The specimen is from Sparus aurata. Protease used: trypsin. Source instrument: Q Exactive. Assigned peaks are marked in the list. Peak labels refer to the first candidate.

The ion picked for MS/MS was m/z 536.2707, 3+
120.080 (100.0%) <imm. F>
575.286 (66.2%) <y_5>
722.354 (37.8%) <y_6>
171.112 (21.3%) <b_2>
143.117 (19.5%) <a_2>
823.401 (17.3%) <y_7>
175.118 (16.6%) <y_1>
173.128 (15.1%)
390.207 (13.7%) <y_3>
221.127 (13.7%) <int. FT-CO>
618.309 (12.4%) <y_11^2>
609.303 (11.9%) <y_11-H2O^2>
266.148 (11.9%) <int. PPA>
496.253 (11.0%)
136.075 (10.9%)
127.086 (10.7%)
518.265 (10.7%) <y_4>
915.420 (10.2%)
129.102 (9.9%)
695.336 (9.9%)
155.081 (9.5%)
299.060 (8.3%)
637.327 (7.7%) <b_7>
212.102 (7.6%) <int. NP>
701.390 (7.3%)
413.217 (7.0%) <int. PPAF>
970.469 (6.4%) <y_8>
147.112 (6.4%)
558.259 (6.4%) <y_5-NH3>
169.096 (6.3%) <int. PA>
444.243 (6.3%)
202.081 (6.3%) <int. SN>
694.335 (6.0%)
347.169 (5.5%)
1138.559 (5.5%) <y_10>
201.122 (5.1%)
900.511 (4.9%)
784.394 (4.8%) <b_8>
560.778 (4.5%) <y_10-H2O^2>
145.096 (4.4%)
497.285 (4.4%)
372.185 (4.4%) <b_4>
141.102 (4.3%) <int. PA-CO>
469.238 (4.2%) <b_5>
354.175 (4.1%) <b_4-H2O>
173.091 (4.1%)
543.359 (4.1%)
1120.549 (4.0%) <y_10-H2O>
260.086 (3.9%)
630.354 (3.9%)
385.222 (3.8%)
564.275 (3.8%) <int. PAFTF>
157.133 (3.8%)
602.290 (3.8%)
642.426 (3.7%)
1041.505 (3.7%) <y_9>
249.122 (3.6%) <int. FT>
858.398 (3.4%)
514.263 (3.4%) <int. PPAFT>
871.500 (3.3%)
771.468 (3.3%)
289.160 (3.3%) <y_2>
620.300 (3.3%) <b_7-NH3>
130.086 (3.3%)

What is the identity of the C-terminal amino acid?
R, arginine.

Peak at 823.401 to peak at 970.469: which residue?
A difference of 147.068 is observed; it matches phenylalanine (F), residue mass 147.068.

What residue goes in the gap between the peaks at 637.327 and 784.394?
Peak-to-peak difference 147.067; matches phenylalanine (F), residue mass 147.068.

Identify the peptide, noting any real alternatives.
VASNPPAFTFGQTNR (high)

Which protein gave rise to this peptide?
Eukaryotic translation elongation factor 1 gamma (EEF1G, A0A671VRW6), residues 43 to 57.

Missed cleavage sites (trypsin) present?
None were missed.

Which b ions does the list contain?
b2, b4, b5, b7 and b8.